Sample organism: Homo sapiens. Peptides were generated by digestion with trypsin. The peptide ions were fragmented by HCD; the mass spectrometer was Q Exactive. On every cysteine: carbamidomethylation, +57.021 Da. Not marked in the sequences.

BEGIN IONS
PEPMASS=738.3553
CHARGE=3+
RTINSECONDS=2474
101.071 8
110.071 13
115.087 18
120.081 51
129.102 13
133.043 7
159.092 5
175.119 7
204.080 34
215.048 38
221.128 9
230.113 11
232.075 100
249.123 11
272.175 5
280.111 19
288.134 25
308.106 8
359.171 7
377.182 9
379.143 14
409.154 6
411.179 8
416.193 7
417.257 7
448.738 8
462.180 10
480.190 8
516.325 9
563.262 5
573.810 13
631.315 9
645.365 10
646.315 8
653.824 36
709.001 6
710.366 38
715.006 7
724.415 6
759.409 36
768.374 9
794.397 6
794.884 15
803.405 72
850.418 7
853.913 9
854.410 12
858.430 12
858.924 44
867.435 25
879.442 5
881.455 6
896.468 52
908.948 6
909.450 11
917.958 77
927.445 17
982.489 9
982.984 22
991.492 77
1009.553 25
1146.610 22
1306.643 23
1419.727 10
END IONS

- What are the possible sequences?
  ACFTQWLCHLHNEVNRK
How sure: 99%

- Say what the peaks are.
  101.071 is imm Q | 110.071 is imm H | 120.081 is imm F | 129.102 is y1-H2O | 133.043 is imm C(cam) | 159.092 is imm W | 204.080 is a2 | 221.128 is int. FT-CO | 230.113 is int. TQ | 232.075 is b2 | 249.123 is int. FT | 280.111 is int. CF-CO | 308.106 is int. CF | 359.171 is int. FTQ-H2O | 377.182 is int. FTQ | 379.143 is b3 | 409.154 is int. CFT | 411.179 is int. LCH | 416.193 is int. TQW | 417.257 is y3 | 448.738 is y7++ | 462.180 is b4-H2O | 480.190 is b4 | 516.325 is y4 | 563.262 is int. FTQW | 573.810 is y9++ | 645.365 is y5 | 653.824 is y10++ | 710.366 is y11++ | 759.409 is y6 | 794.397 is y12-H2O++ | 803.405 is y12++ | 858.430 is y13-H2O++ | 858.924 is y13-NH3++ | 867.435 is y13++ | 879.442 is y7-NH3 | 896.468 is y7 | 908.948 is y14-H2O++ | 909.450 is y14-NH3++ | 917.958 is y14++ | 982.489 is y15-H2O++ | 982.984 is y15-NH3++ | 991.492 is y15++ | 1009.553 is y8 | 1146.610 is y9 | 1306.643 is y10 | 1419.727 is y11